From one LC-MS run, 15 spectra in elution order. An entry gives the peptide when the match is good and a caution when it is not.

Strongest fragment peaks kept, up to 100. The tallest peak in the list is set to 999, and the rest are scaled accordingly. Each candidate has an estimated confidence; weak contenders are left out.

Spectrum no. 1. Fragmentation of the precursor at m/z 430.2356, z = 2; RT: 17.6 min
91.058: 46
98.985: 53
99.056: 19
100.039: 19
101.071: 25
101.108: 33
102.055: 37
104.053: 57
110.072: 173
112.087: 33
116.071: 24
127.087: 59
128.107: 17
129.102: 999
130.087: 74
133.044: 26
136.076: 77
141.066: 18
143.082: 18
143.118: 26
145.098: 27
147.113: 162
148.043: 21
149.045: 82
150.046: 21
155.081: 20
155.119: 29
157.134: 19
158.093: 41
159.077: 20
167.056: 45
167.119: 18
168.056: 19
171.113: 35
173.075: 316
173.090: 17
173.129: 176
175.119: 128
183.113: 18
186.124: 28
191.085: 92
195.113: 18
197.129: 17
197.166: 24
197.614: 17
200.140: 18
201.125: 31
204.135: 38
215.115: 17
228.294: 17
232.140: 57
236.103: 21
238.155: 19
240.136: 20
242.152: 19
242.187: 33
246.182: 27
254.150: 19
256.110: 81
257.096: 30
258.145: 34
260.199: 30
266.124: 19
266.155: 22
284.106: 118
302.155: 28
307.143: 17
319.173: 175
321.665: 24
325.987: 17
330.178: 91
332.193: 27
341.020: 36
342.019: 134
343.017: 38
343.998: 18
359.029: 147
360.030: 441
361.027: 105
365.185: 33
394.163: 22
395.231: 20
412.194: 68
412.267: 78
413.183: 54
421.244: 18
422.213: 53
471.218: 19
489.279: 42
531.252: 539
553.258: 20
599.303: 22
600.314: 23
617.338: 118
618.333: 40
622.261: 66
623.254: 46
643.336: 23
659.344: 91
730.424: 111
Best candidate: SLKPDSGR (low)
Identified fragments: {"101.108": "Imm-K", "112.087": "Imm-R-NH3", "158.093": "y1-NH3", "173.129": "a2", "175.119": "y1", "183.113": "b2-H2O", "201.125": "b2", "215.115": "y2-NH3", "232.140": "y2", "319.173": "y3", "321.665": "y6-NH3++", "330.178": "y6++", "531.252": "y5", "659.344": "y6"}

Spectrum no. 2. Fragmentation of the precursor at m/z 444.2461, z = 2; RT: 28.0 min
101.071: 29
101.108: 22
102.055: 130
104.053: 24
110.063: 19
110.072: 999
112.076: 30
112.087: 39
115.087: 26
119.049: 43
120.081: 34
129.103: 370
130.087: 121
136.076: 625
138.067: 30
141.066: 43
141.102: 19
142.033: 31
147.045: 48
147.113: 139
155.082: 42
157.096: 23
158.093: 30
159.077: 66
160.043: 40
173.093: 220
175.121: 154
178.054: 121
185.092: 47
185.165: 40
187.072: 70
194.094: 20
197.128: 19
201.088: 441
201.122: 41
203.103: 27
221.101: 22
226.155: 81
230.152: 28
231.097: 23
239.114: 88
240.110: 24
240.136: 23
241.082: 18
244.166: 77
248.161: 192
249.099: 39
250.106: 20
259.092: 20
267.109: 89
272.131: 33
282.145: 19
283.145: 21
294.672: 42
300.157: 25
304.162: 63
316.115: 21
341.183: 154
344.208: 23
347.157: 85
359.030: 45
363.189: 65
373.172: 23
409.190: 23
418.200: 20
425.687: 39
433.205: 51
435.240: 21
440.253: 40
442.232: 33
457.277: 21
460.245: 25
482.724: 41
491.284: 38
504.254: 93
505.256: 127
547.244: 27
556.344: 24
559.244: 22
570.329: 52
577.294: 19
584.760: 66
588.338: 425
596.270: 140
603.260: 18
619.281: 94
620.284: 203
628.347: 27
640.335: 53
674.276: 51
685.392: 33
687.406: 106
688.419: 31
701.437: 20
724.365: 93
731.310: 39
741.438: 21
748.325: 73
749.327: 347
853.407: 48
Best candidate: TTEVAAAPK (medium)
Identified fragments: {"101.108": "Imm-K", "102.055": "Imm-E", "129.103": "y1-H2O", "130.087": "y1-NH3", "147.113": "y1", "185.092": "b2-H2O", "203.103": "b2", "226.155": "y2-H2O", "244.166": "y2", "435.240": "prec-H2O++", "440.253": "y5-NH3", "457.277": "y5", "556.344": "y6", "685.392": "y7"}

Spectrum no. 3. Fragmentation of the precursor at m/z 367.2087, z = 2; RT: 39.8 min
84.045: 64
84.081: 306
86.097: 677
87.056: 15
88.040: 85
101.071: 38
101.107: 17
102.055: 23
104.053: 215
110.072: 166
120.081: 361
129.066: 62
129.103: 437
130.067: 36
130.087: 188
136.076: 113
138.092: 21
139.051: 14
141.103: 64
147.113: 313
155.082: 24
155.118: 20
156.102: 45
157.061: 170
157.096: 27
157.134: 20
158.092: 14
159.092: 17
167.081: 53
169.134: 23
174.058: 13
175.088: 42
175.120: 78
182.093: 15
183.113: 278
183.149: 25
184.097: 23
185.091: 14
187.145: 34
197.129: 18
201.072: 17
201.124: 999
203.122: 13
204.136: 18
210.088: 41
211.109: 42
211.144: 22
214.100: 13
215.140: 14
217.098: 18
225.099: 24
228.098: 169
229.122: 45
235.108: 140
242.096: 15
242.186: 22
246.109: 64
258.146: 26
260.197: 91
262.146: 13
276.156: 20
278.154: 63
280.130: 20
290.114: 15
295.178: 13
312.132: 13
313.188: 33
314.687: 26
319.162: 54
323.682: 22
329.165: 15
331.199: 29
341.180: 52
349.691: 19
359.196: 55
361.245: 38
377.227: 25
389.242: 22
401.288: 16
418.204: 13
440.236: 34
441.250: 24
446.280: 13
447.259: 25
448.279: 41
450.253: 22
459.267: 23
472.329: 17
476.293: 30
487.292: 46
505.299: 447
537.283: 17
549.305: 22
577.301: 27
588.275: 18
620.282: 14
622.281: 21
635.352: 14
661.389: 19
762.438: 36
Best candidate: DLGSTIK (medium)
Identified fragments: {"84.081": "Imm-K-NH3", "86.097": "Imm-L/I", "88.040": "a1", "101.107": "Imm-K", "129.103": "y1-H2O", "130.087": "y1-NH3", "147.113": "y1", "187.145": "internal TI-CO", "197.129": "internal TI-H2O", "201.124": "a2", "211.109": "b2-H2O", "215.140": "internal TI", "228.098": "internal GST-H2O", "229.122": "b2", "242.186": "y2-H2O", "246.109": "internal GST", "258.146": "a3", "260.197": "y2", "359.196": "internal LGST", "361.245": "y3", "448.279": "y4", "487.292": "y5-H2O", "505.299": "y5"}
Likely interfering peptide: MDFSSHTTLKGDK/4 at m/z 367.43, with y3 319.162, y4 447.259, y6 661.389, y7 762.438

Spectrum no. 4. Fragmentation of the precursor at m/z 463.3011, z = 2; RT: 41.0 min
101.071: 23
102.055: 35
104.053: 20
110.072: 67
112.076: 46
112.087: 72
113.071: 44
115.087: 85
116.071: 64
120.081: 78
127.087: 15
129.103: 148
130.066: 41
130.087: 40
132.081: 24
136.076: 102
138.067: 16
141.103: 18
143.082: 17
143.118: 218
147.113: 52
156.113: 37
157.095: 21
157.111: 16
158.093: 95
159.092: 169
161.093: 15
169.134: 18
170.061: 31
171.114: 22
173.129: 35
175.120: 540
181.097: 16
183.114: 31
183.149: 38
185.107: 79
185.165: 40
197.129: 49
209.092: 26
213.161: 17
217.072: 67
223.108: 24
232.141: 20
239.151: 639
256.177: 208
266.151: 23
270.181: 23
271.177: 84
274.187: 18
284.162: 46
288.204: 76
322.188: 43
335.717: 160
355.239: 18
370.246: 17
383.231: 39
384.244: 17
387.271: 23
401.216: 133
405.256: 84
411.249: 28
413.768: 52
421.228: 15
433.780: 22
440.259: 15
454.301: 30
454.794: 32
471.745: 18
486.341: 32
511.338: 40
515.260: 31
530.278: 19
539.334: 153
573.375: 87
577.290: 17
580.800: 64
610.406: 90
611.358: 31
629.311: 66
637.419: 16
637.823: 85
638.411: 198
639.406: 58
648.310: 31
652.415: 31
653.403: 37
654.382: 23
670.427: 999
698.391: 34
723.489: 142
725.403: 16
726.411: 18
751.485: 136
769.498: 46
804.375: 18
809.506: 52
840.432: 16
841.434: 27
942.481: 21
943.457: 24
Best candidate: unknown

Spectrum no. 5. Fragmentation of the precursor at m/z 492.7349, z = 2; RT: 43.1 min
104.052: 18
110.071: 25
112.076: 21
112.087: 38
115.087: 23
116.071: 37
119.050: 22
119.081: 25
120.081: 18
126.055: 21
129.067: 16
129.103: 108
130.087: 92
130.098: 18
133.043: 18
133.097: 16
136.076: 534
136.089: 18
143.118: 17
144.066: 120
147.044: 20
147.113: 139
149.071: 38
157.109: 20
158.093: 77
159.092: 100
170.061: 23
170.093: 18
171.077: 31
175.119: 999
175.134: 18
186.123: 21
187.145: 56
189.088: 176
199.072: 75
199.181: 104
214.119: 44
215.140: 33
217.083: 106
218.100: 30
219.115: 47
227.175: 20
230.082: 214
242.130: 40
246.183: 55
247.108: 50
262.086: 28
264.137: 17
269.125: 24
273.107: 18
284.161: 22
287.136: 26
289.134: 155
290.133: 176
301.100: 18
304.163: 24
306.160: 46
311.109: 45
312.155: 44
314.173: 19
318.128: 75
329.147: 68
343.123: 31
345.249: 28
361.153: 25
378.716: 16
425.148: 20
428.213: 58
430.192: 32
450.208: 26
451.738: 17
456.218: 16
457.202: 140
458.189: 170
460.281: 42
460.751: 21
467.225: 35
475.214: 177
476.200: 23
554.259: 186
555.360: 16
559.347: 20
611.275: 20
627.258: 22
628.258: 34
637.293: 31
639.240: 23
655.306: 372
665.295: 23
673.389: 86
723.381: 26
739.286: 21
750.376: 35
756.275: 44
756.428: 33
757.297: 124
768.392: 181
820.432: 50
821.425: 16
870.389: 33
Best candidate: DTLTSYER (fairly high)
Bonds covered: 6 of 7 | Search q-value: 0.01 | Order taken from the database: D1-T2
Identified fragments: {"112.087": "Imm-R-NH3", "136.076": "Imm-Y", "157.109": "y1-H2O", "158.093": "y1-NH3", "175.119": "y1", "187.145": "internal TL-CO", "189.088": "a2", "199.072": "b2-H2O", "215.140": "internal TL", "217.083": "b2", "287.136": "y2-NH3", "304.163": "y2", "312.155": "b3-H2O", "467.225": "y3", "554.259": "y4", "637.293": "y5-H2O", "655.306": "y5", "750.376": "y6-H2O", "768.392": "y6"}
Likely interfering peptide: YM[Oxidation]NVDVVK/2 at m/z 492.25, with y1 147.113, y2 246.183, b2 311.109, y3 345.249, b3 425.148, y4 460.281, y5 559.347, y6 673.389

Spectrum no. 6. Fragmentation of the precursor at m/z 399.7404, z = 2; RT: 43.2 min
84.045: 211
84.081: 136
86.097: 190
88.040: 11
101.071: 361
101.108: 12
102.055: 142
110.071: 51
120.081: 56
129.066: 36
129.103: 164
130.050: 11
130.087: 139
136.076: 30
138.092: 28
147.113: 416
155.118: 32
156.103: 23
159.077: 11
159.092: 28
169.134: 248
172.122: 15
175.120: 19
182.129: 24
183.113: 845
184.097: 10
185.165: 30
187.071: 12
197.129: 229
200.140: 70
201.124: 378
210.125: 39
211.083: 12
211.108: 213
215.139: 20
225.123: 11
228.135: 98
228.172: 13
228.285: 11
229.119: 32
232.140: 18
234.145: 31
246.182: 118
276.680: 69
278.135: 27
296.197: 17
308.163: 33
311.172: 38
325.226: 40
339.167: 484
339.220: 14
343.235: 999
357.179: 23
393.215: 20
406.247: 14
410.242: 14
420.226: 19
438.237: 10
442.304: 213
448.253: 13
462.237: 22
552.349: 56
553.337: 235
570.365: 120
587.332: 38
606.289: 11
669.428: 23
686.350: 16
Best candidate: EVQVPVK (high)
Bonds covered: 6 of 6 | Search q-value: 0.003 | Order taken from the database: none
Identified fragments: {"84.045": "Imm-E-H2O", "84.081": "Imm-K-NH3", "101.071": "Imm-Q", "101.108": "Imm-K", "102.055": "a1", "129.103": "y1-H2O", "130.087": "y1-NH3", "147.113": "y1", "169.134": "internal VP-CO", "197.129": "internal VP", "200.140": "internal VQ-CO", "201.124": "a2", "211.108": "b2-H2O", "228.135": "internal VQ", "228.172": "y2-H2O", "229.119": "b2", "246.182": "y2", "296.197": "internal VPV", "325.226": "y3-H2O", "339.167": "b3-H2O", "343.235": "y3", "357.179": "b3", "438.237": "b4-H2O", "442.304": "y4", "553.337": "y5-NH3", "570.365": "y5", "669.428": "y6"}

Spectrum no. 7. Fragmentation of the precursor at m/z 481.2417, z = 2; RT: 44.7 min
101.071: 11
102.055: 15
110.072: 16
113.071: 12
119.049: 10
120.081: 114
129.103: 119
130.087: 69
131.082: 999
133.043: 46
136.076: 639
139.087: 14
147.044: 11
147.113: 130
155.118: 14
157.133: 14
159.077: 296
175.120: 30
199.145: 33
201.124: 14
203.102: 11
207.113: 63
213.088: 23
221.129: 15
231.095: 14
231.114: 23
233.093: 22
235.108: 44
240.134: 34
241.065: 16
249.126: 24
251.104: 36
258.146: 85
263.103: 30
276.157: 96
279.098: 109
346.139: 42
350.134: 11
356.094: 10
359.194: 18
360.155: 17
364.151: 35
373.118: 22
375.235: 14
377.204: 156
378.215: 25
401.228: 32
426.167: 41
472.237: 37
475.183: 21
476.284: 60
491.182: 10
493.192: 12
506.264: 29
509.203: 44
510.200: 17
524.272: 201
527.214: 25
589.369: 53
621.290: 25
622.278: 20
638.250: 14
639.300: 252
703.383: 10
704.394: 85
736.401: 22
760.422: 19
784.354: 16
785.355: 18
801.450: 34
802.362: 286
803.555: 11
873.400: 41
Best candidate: C[Carbamidomethyl]PDLTTVR (fairly high)
Bonds covered: 6 of 7 | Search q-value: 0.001 | Protein: Vitellogenin domain-containing protein (101743290, A0A8R2M810) | Organism: Bombyx mori | Order taken from the database: T6-V7
Identified fragments: {"133.043": "a1", "175.120": "y1", "373.118": "b3", "375.235": "y3", "401.228": "y7++", "472.237": "prec-H2O++", "476.284": "y4", "589.369": "y5", "704.394": "y6", "801.450": "y7"}
Likely interfering peptide: SAYDFTEK/2 at m/z 480.72, with y1 147.113, b2 159.077, y2 276.157, y3 377.204, y4 524.272, y5 639.300, y6 802.362, y7 873.400

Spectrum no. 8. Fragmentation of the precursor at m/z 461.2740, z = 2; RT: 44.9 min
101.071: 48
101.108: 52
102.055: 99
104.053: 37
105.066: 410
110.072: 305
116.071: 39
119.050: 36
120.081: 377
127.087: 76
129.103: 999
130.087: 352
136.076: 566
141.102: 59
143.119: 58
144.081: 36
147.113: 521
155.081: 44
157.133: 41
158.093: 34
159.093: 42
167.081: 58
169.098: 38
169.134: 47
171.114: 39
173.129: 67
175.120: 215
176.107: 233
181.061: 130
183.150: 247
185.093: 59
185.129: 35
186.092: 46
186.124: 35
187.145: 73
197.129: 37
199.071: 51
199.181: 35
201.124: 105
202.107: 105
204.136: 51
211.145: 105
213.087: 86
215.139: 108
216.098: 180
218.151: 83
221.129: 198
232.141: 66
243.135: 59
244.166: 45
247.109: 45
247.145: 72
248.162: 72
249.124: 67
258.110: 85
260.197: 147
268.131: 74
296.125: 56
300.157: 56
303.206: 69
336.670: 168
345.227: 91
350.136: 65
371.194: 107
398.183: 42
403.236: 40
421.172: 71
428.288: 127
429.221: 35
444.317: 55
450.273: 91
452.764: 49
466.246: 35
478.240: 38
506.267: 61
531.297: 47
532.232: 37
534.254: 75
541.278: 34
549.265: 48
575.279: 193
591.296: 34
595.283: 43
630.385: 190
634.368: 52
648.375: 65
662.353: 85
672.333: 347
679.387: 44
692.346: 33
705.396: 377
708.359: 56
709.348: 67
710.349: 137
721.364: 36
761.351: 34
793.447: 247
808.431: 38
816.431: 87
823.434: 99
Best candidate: KYADALLK (fairly high)
Bonds covered: 6 of 7 | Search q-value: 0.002 | Order taken from the database: A3-D4
Identified fragments: {"101.108": "a1", "129.103": "y1-H2O", "130.087": "y1-NH3", "136.076": "Imm-Y", "147.113": "y1", "258.110": "internal ADA", "260.197": "y2", "300.157": "internal DAL", "350.136": "internal YAD", "371.194": "internal ADAL", "421.172": "internal YADA", "444.317": "y4", "452.764": "prec-NH3++", "549.265": "b5", "630.385": "y6", "662.353": "b6", "793.447": "y7"}

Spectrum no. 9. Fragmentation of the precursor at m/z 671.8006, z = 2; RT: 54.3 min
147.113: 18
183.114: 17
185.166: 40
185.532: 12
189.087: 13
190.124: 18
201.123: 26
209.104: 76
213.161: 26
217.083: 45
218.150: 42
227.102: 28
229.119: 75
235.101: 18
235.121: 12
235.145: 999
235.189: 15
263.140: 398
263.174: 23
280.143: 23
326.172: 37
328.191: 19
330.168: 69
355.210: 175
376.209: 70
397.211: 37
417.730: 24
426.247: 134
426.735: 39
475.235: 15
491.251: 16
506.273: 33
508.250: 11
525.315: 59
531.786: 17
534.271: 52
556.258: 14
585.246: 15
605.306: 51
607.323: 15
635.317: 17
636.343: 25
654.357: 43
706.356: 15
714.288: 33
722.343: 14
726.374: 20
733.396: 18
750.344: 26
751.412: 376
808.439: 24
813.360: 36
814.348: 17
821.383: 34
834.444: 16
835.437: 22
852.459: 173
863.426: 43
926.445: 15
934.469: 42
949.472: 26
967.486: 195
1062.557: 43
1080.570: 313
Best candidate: no peptide assigned
Seems to contain ions of: YVLDTPEVAHAK/2 at m/z 671.86, with y1 147.113, y2 218.150, b2 263.140, y3 355.210, y4 426.247, b4 491.251, y5 525.315, y6 654.357, y7 751.412, y8 852.459, y9 967.486, y10 1080.570

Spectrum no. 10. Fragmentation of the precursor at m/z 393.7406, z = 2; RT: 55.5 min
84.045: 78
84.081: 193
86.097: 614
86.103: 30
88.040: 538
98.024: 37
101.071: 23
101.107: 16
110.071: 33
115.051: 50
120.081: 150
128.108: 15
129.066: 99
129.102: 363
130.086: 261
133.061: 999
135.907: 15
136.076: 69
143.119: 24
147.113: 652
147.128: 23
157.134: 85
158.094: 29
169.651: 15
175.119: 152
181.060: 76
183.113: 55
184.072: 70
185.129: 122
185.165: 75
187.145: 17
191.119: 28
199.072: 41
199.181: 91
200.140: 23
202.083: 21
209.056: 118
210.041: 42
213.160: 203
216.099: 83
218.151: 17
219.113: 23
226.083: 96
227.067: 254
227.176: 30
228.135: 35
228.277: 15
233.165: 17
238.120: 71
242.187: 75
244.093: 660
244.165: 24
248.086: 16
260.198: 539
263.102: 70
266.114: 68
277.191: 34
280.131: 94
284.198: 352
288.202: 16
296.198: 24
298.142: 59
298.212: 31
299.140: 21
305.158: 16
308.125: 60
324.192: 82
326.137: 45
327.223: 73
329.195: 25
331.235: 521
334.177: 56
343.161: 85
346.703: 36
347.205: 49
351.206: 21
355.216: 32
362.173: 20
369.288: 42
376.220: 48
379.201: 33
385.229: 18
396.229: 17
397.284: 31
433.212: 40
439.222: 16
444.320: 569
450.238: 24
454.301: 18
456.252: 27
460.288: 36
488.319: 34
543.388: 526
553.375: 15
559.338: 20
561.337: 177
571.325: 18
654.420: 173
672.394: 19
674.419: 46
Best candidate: DQVLALK (fairly high)
Bonds covered: 5 of 6 | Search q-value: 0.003 | Order taken from the database: D1-Q2
Identified fragments: {"84.045": "Imm-Q-NH3", "84.081": "Imm-K-NH3", "86.097": "Imm-L/I", "88.040": "a1", "101.071": "Imm-Q", "101.107": "Imm-K", "129.102": "y1-H2O", "130.086": "y1-NH3", "147.113": "y1", "157.134": "internal LA-CO", "185.129": "internal LA", "185.165": "internal VL-CO", "200.140": "internal QV-CO", "213.160": "internal VL", "216.099": "a2", "226.083": "b2-H2O", "227.067": "b2-NH3", "228.135": "internal QV", "242.187": "y2-H2O", "244.093": "b2", "260.198": "y2", "284.198": "internal VLA", "298.212": "internal LAL", "326.137": "b3-NH3", "331.235": "y3", "343.161": "b3", "385.229": "prec-NH3++", "397.284": "internal VLAL", "439.222": "b4-NH3", "444.320": "y4", "543.388": "y5", "654.420": "y6-NH3"}

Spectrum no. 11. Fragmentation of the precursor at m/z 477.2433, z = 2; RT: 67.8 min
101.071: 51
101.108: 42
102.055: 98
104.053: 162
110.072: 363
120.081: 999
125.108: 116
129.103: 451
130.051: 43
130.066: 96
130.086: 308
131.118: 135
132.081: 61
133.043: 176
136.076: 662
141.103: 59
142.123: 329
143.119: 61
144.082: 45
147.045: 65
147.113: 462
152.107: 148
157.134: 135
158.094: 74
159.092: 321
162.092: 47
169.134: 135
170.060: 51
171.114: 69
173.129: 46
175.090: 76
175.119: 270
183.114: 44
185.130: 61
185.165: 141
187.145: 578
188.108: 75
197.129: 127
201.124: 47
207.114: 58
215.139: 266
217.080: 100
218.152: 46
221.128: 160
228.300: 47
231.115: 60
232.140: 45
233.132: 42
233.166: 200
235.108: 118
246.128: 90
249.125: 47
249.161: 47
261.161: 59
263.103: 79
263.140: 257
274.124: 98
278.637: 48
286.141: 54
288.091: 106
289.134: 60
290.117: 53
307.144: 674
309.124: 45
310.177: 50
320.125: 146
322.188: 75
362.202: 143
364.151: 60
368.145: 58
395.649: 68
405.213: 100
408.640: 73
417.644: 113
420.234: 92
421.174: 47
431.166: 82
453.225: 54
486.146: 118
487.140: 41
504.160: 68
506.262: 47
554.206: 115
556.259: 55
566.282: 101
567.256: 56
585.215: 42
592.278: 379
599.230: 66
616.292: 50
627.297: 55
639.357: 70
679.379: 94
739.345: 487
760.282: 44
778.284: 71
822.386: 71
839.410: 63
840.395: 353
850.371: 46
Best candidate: LTFDGLC[Carbamidomethyl]K (fairly high)
Bonds covered: 5 of 7 | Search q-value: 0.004 | Protein: Uncharacterized protein (A0A8R2M2D5) | Organism: Bombyx mori | Order taken from the database: D4-L6
Identified fragments: {"101.108": "Imm-K", "120.081": "Imm-F", "129.103": "y1-H2O", "130.086": "y1-NH3", "133.043": "Imm-C(cam)", "147.113": "y1", "187.145": "a2", "197.129": "b2-H2O", "215.139": "b2", "286.141": "internal DGL", "289.134": "y2-H2O", "290.117": "y2-NH3", "307.144": "y2", "320.125": "internal FDG", "364.151": "internal TFD", "421.174": "internal TFDG", "592.278": "y5", "739.345": "y6", "822.386": "y7-H2O", "840.395": "y7"}

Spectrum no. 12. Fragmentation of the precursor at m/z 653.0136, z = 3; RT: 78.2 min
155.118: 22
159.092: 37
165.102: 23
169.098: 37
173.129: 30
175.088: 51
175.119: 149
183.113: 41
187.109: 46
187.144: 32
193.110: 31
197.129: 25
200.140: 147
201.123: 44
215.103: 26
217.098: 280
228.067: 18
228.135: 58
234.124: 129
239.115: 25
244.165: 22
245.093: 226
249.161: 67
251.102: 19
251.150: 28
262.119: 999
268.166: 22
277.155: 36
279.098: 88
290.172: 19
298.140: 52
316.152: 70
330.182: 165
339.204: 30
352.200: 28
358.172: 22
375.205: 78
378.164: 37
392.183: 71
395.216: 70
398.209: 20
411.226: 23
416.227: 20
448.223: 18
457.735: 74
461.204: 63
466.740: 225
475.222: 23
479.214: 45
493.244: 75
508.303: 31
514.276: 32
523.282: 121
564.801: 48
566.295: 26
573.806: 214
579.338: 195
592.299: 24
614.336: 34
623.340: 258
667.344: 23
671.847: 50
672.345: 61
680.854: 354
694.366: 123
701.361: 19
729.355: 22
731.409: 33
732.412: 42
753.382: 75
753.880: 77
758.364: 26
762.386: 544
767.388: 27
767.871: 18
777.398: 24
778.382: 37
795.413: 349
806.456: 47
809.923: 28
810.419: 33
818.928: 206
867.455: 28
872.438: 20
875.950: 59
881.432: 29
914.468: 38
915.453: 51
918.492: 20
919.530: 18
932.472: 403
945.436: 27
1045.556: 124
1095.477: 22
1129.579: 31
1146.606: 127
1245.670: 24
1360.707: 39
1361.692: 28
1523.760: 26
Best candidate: no confident match

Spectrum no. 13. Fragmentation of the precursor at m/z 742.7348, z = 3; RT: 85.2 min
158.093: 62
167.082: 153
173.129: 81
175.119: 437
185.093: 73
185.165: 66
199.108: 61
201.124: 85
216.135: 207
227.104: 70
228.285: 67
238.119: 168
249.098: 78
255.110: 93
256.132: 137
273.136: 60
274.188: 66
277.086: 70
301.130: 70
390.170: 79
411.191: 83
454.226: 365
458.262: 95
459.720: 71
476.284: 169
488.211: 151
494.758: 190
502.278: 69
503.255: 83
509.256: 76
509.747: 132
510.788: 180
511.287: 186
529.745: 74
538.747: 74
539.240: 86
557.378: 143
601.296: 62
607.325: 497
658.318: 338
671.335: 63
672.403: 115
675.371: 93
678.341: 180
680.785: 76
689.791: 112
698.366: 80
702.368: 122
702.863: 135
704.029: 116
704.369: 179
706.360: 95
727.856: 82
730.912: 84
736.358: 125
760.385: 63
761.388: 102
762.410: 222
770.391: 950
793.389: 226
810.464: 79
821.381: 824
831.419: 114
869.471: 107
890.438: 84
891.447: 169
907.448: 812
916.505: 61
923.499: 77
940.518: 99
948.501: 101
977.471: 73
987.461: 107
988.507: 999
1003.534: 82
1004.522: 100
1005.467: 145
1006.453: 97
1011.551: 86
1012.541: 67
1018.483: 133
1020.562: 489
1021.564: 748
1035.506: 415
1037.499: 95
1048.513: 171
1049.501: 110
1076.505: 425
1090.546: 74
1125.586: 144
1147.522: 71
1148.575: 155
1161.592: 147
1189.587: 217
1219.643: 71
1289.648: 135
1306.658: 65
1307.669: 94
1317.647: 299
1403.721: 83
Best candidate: DKGVDGVVVAANIPESSNLSVR (fairly high)
Bonds covered: 12 of 21 | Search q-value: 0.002 | Protein: N-acetylneuraminate lyase (A0A8R2R6R7) | Organism: Bombyx mori | Order taken from the database: D1-V7, S17-S20
Identified fragments: {"158.093": "y1-NH3", "175.119": "y1", "216.135": "a2", "227.104": "b2-NH3", "274.188": "y2", "454.226": "internal NIPE", "494.758": "y9++", "671.335": "b7", "675.371": "y6", "762.410": "y7", "770.391": "b8", "869.471": "b9", "891.447": "y8", "940.518": "b10", "988.507": "y9", "1011.551": "b11", "1125.586": "b12"}
Likely interfering peptide: ISKEELLM[Oxidation]EIPNHDALVVR/3 at m/z 741.40, with b2 201.124, b4 458.262, y5 557.378, y6 672.403, y8 923.499, y9 1020.562

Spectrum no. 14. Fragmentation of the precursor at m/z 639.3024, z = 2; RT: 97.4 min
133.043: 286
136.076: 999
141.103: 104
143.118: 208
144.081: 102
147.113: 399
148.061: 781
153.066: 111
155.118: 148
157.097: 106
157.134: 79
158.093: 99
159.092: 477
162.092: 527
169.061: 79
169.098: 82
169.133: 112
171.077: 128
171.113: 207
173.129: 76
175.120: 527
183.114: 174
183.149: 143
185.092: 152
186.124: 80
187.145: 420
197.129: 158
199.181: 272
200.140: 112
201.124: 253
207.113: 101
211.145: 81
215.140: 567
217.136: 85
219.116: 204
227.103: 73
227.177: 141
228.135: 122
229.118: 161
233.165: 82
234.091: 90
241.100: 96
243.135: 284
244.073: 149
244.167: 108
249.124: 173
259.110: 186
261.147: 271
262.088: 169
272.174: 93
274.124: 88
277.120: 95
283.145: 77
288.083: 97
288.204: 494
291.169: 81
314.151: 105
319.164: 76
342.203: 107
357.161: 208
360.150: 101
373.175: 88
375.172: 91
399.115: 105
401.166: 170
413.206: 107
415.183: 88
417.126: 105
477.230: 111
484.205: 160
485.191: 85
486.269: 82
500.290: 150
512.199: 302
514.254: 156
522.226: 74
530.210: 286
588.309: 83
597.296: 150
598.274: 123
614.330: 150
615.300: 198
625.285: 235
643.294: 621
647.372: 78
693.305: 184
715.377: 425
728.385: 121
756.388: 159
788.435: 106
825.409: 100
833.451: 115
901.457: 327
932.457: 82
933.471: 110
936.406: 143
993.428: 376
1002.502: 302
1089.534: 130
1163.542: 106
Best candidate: LEGDDLIC[Carbamidomethyl]TIE (fairly high)
Bonds covered: 7 of 10 | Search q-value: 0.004 | Order taken from the database: L1-E2, G3-D4, C8-T9
Identified fragments: {"133.043": "Imm-C(cam)", "148.061": "y1", "215.140": "a2", "243.135": "b2", "261.147": "y2", "415.183": "b4", "512.199": "b5-H2O", "522.226": "y4", "530.210": "b5", "615.300": "a6", "625.285": "b6-H2O", "643.294": "b6", "728.385": "a7", "756.388": "b7"}

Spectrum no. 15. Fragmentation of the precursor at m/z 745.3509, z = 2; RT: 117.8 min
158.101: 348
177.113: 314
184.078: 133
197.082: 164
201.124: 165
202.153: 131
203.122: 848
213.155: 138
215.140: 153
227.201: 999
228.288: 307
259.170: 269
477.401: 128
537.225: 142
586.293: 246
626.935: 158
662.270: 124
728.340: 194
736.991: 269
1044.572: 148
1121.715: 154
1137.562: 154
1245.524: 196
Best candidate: no confident match

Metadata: The sample was prepared from Bombyx mori. Sample conditions: material: whole animal; time: pupa, day 3 post-pupation; stage: pupa. Cleaved with trypsin. Fragment spectra were generated by HCD and measured on Orbitrap Exploris 480.